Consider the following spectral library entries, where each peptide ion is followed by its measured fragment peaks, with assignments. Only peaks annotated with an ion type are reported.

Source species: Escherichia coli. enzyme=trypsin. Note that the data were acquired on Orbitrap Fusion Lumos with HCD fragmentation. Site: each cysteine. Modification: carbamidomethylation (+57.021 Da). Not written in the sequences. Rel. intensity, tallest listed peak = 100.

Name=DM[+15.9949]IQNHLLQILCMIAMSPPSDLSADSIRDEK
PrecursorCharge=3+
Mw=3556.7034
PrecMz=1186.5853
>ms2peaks
[258.1451,6] (y2-H2O)
[276.1560,11] (y2)
[397.1729,8] (int PPSD)
[555.2757,21] (b9 2+)
[611.8180,23] (b10 2+)
[668.3599,19] (b11 2+)
[747.4019,21] (y6)
[748.3754,29] (b12 2+)
[765.3777,100] (y14 2+)
[813.8941,9] (b13 2+)
[814.3959,14] (b13 2+ isotope)
[868.3981,15] (b7)
[870.4359,9] (b14 2+)
[870.9393,15] (b14 2+ isotope)
[905.9553,14] (b15 2+)
[906.4579,19] (b15 2+ isotope)
[981.4844,8] (b8)
[1109.5458,11] (b9)
[1133.5819,16] (y10)
[1165.2461,22] (precursor-CH4SO 3+)
[1165.5785,65] (precursor-CH4SO 3+ isotope)
[1180.9072,27] (precursor-NH3 3+)
[1222.6273,24] (b10)
[1335.7092,21] (b11)
[1432.6929,24] (y13)
[1495.7451,9] (b12)
[1511.7418,9] (y14-H2O)
[1529.7456,89] (y14)
[1616.7761,37] (y15)
[1729.8035,7] (y16-H2O)
[1739.8744,7] (b14)
[1747.8152,6] (y16)
[1748.8212,12] (y16 isotope)
[1818.8506,14] (y17)
Conf.: confident

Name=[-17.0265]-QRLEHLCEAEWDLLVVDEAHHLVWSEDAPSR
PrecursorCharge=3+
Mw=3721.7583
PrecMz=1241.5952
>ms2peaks
[359.2043,11] (y3)
[430.2418,100] (y4)
[510.2675,11] (b4)
[545.2694,8] (y5)
[625.2885,11] (b10 2+)
[648.8211,18] (y11 2+)
[717.3521,16] (y12 2+)
[752.8712,8] (y13 2+)
[760.4105,9] (b6)
[761.3461,16] (y7)
[775.8412,48] (b12 2+)
[817.3911,26] (y14 2+)
[832.3826,44] (b13 2+)
[874.9034,10] (y15 2+)
[888.9241,32] (b14 2+)
[924.4399,14] (y16 2+)
[938.4581,14] (b15 2+)
[947.4241,51] (y8)
[973.9748,10] (y17 2+)
[1045.5060,14] (b17 2+)
[1046.4934,50] (y9)
[1087.0596,21] (y19 2+)
[1110.0342,9] (b18 2+)
[1145.5446,18] (b19 2+)
[1159.5757,53] (y10)
[1214.0768,24] (b20 2+)
[1235.5944,30] (precursor-H2O 3+)
[1249.5671,10] (b10)
[1282.6058,31] (b21 2+)
[1296.6356,77] (y11)
[1337.6503,8] (y23 2+)
[1339.1484,36] (b22 2+)
[1388.6842,43] (b23 2+)
[1433.6903,18] (y12)
[1481.7249,9] (b24 2+)
[1482.2184,18] (b24 2+ isotope)
[1504.7310,11] (y13)
[1550.6736,29] (b12)
[1607.2560,9] (y27 2+)
[1647.2732,66] (b27 2+)
[1682.7952,11] (b28 2+)
[1728.3213,9] (y29 2+)
[1748.8068,13] (y15)
[1776.8506,10] (b14)
[1847.8733,12] (y16)
[1875.9031,10] (b15)
Conf.: confident